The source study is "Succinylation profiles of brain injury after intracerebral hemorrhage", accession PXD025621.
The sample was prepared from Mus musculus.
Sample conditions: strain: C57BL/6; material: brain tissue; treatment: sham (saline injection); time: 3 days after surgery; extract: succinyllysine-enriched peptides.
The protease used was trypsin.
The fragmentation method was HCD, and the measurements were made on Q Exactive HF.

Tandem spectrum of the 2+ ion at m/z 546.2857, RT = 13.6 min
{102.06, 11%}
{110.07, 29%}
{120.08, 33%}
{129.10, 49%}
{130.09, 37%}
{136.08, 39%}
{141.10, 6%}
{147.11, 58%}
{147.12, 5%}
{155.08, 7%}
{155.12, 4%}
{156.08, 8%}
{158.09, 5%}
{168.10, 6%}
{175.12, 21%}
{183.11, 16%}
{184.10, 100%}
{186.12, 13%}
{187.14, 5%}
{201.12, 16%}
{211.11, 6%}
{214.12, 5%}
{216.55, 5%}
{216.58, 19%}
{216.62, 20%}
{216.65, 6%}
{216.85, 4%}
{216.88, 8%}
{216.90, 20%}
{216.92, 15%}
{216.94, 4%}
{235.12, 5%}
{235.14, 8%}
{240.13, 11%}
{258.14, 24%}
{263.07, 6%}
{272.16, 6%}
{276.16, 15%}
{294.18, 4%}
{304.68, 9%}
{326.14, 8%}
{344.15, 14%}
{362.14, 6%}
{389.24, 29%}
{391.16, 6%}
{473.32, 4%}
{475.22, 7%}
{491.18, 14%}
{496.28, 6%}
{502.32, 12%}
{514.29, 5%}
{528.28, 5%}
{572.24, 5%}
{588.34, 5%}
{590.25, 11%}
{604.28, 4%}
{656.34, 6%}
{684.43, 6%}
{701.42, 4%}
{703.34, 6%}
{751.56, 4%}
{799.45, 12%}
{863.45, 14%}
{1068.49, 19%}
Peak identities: 102.06 [E immonium], 129.10 [y1-18], 130.09 [y1-17], 147.11 [y1], 201.12 [a1], 258.14 [y2-18], 276.16 [y2], 326.14 [b2-18], 344.15 [b2], 362.14 [int DM[Oxidation]V], 389.24 [y3], 475.22 [int DM[Oxidation]VI], 491.18 [b3], 502.32 [y4], 514.29 [parent-64^2], 572.24 [b4-18], 590.25 [b4], 703.34 [b5], 863.45 [y7]
Call: K[Succinyl]DM[Oxidation]VILEK
Estimated confidence: very strong
Modifications: succinylation on K1 and oxidation on M3
Error: -1.1 ppm
Explained intensity: 39%
Cleavages seen: 7 of 7
Measured neutral mass: 1090.557 Da
Residues whose order the peaks leave open: none